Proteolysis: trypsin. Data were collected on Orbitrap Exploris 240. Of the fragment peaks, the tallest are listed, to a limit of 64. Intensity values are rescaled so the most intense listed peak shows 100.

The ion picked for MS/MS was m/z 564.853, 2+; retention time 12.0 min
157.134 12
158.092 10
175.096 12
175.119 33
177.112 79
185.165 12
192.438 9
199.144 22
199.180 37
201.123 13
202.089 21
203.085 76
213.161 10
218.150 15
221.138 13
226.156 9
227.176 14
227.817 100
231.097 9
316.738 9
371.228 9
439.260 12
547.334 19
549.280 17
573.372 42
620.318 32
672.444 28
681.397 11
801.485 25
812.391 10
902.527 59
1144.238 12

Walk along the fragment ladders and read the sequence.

The precursor has m/z 564.853 and charge 2+, which gives a neutral mass of 1127.691 Da.

y-ion series, C-terminus onward, starting at 19.018 (water plus a proton):
y1 175.119: +156.101 = R
y? 573.372: +398.253 = a gap of unknown composition
y? 672.444: +99.072 = V
y? 801.485: +129.041 = E
y? 902.527: +101.042 = T
Taking the last y ion from MH+ leaves 226.17 = tentatively L/I + L/I

So far the sequence reads {226.17}TEV{398.253}R, with masses in place of the unread parts.

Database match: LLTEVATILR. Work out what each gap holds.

Gap 226.17 -> LL (226.168)
Gap 398.253 -> ATIL (398.253)
Calculated mass 1127.691 Da; observed 1127.691 Da.

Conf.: very high, 99%
Fragment ions: y1 at 175.119, y5 at 573.372, y6 at 672.444, y7 at 801.485, y8 at 902.527, b2 at 227.176, y1-NH3 at 158.092, b4-H2O at 439.260, a2 at 199.180